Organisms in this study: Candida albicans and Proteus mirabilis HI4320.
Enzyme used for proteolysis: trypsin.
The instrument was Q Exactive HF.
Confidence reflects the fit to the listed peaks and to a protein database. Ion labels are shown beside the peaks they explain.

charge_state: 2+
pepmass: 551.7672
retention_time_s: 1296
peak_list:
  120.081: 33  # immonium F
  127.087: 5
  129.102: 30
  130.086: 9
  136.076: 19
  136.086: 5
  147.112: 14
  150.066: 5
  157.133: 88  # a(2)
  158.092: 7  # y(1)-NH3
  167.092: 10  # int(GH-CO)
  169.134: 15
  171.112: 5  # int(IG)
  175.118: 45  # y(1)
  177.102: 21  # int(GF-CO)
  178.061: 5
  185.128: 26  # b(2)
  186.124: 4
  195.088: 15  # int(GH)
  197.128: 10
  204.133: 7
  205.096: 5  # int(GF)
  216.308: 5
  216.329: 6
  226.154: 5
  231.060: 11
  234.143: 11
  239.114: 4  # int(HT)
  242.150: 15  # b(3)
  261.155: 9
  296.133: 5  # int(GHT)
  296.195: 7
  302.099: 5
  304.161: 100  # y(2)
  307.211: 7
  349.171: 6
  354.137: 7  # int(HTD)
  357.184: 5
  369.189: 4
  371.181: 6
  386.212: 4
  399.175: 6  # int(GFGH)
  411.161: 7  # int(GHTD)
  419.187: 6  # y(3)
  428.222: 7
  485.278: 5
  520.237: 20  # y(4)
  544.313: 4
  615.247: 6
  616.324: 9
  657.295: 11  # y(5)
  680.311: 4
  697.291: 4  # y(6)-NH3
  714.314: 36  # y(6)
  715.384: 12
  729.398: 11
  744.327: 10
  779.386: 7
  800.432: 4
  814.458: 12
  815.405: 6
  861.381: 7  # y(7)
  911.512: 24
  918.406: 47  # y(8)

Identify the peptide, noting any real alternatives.
#1 AIGFGHTDER: confident, 99%

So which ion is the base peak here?
m/z 304.161, ion y(2), the last 2 residues (ER), charge 1+.

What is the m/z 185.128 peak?
You are looking at b(2) at m/z 185.128, which corresponds to the first 2 residues (AI), charge 1+.